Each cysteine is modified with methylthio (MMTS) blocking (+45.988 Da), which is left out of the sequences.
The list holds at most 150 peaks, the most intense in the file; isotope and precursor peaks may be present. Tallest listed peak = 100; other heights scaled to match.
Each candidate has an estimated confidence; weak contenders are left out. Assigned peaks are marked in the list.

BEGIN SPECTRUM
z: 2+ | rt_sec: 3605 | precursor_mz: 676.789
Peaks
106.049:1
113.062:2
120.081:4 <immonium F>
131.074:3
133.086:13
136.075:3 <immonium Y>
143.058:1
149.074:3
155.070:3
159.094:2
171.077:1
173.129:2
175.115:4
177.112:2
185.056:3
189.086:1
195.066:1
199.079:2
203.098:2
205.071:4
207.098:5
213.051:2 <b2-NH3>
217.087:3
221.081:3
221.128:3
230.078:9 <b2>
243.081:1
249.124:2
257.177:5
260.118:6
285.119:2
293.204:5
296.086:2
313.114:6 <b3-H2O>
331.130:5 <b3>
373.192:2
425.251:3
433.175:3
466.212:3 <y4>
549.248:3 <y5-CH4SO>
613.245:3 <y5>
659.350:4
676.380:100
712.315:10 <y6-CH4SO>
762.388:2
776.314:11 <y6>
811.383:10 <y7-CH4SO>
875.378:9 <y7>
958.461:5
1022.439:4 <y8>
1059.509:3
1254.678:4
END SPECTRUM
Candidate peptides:
- DNTFVYM[+15.9949]CGLK (confidence 99%)
Molecular formula: C58H89N13O18S3; Share of listed intensity explained: 28%; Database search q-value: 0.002; Observed mass: 1351.563 Da

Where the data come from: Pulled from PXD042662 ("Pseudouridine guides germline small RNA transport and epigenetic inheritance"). The sample was taken from Arabidopsis thaliana. Enzyme used for proteolysis: trypsin. For these measurements the instrument was Orbitrap Exploris 480.